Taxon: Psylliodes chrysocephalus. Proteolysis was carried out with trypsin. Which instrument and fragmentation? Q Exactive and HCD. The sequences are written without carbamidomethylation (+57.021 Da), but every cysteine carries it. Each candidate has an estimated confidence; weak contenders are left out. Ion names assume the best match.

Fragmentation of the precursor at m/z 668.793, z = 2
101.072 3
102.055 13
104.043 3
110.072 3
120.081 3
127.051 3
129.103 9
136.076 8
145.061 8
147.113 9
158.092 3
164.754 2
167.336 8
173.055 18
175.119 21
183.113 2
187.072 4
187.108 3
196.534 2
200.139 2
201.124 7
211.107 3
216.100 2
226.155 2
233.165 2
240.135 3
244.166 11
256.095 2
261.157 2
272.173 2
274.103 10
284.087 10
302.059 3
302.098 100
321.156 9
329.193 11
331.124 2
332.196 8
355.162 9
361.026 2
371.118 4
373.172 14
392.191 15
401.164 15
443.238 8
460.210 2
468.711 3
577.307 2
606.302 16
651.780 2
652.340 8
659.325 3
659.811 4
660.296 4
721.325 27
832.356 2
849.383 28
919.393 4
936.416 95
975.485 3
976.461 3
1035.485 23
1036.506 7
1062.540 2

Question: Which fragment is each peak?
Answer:
302.098,b3
936.416,y8
849.383,y7
721.325,y6
1035.485,y9
175.119,y1
173.055,b2
606.302,y5
401.164,b4
373.172,a4
102.055,immonium E
329.193,y3
274.103,a3
284.087,b3-H2O
443.238,y4
145.061,a2
136.076,immonium Y
919.393,y8-NH3
187.072,int GE
158.092,y1-NH3
187.108,int VS
468.711,y8++
101.072,immonium Q
272.173,y2
832.356,y7-NH3
216.100,int SQ
331.124,int SQD

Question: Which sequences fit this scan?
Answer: N(deam)GEVSQDYNGPR - 0.98

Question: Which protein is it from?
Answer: Protein disulfide-isomerase (PSYICH_LOCUS4166, A0A9P0CMB4), residues 105 to 116.

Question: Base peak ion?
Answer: Peak at m/z 302.098, assigned b3: the first 3 residues (NGE), charge 1+.